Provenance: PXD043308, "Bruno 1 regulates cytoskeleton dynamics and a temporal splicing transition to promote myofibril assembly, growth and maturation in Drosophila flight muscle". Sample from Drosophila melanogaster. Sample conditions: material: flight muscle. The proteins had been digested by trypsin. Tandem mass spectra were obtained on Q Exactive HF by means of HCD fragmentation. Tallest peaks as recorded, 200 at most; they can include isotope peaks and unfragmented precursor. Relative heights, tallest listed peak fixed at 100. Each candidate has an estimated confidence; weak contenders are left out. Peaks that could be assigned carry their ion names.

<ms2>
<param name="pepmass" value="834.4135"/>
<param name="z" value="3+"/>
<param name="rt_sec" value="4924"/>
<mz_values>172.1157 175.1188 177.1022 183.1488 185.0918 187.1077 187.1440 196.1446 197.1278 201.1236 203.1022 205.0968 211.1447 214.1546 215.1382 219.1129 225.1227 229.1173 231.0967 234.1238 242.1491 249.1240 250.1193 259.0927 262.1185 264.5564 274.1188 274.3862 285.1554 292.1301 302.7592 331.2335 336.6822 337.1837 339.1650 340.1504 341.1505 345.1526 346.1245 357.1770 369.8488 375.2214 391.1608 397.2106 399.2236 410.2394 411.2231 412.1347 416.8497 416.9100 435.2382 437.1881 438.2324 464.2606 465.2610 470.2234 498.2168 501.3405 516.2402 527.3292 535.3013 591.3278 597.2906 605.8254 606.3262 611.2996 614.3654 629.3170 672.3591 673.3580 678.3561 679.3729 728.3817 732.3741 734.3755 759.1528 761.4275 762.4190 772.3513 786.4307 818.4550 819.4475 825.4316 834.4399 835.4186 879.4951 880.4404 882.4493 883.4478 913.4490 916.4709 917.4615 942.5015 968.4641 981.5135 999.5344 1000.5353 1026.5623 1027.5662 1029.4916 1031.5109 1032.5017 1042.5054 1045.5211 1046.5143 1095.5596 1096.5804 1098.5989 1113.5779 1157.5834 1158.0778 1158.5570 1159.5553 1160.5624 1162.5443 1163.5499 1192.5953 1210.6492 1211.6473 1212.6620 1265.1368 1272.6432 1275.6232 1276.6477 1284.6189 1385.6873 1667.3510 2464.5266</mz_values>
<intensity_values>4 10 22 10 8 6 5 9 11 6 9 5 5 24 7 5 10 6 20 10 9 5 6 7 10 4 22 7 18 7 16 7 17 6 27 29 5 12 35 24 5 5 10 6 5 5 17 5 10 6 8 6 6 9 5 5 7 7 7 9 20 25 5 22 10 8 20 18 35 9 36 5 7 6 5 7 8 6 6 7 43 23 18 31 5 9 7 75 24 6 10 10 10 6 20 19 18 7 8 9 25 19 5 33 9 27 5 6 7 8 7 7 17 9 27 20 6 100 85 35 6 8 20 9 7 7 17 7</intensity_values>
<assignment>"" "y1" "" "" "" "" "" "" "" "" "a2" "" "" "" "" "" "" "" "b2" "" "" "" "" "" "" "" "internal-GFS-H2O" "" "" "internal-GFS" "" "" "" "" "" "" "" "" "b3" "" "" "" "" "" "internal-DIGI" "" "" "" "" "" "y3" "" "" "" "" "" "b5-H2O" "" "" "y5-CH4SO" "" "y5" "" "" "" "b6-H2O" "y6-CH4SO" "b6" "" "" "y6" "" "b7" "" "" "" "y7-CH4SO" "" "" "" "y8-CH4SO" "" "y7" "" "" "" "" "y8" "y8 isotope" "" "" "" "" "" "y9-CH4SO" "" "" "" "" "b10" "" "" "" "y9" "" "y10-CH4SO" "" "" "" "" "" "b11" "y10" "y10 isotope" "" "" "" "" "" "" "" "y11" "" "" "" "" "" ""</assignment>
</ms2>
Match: TEDIGIVTAEEALNYGFSGVM[Oxidation]LR
Confidence: almost certain
Alternative assignments: none in contention
PTMs: oxidation on M21
Elemental formula: C109H173N27O38S
Monoisotopic mass: 2500.2156 Da
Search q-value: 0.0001
Protein match: Complex I-49kD (ND-49, Q9V4E0)
Residues: 277-299
Organism: Drosophila melanogaster
Neutral mass: 2500.219 Da